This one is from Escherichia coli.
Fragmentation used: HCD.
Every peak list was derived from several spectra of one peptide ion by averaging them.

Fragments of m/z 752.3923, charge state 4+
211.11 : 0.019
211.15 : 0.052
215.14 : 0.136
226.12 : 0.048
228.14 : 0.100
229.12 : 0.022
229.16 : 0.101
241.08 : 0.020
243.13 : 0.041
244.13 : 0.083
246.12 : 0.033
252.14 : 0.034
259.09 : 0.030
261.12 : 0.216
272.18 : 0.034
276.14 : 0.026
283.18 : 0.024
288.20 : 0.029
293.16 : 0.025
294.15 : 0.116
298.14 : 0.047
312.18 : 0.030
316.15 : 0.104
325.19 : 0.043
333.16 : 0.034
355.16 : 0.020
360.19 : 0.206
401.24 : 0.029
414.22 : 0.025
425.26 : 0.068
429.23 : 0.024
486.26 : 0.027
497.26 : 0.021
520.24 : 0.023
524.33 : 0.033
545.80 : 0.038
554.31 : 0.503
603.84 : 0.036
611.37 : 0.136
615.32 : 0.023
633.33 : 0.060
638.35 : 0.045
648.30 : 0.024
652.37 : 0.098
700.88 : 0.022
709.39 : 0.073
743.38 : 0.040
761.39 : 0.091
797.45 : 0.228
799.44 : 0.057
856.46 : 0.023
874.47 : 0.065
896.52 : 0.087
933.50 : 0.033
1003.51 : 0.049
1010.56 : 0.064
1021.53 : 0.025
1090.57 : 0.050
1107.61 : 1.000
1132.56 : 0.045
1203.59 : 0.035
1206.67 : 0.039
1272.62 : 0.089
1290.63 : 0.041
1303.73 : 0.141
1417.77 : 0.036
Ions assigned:
internal IE-CO 215.14
internal LN 228.14
internal DL 229.12
internal EE-H2O 241.08
internal IE 243.13
internal EE 259.09
internal FQ 276.14
y2 288.20
b3-H2O 298.14
b3 316.15
internal LNP 325.19
internal GFQ 333.16
a4 401.24
internal WLN 414.22
y3 425.26
b4 429.23
b5 486.26
internal PNVW 497.26
y4 524.33
y9-NH3^2 545.80
y9^2 554.31
y10^2 603.84
y5 611.37
b6-H2O 615.32
b6 633.33
y11^2 652.37
y12-NH3^2 700.88
y12^2 709.39
b7-H2O 743.38
b7 761.39
y6 797.45
b8-H2O 856.46
b8 874.47
y7 896.52
b9 1003.51
y8 1010.56
y9-NH3 1090.57
y9 1107.61
b10 1132.56
b11 1203.59
y10 1206.67
b12-H2O 1272.62
b12 1290.63
y11 1303.73
y12 1417.77
Proposed sequence: LSDLGFQIEEASWLNPVPNVWSVHIR [near certain]
Calculated mass: 3005.5399 Da; Intensity explained: 76%; Bond coverage: 21 of 25; Order not shown by the fragments: L1-D3, W13-L14, I25-R26